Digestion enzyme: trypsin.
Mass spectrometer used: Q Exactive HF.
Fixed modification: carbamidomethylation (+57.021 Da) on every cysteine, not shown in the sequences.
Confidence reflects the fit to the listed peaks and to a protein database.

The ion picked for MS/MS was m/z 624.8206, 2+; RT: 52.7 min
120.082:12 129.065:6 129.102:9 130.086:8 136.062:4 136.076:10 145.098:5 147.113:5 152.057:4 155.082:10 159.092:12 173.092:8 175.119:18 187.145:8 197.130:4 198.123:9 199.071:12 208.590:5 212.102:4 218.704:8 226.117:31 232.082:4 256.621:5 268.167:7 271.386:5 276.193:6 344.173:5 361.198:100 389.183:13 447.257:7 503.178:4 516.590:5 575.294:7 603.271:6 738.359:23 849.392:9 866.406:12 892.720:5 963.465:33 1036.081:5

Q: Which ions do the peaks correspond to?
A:
immonium Y: 136.08
a2: 145.10
b2-18: 155.08
immonium W: 159.09
b2: 173.09
y1: 175.12
internal PQ-28: 198.12
internal PQ: 226.12
b3-18: 268.17
y2-17: 344.17
y2: 361.20
internal PQY: 389.18
y4: 575.29
y5: 738.36
y6-17: 849.39
y7: 963.47

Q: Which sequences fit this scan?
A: ATLPQYVDWR (firm, 99%)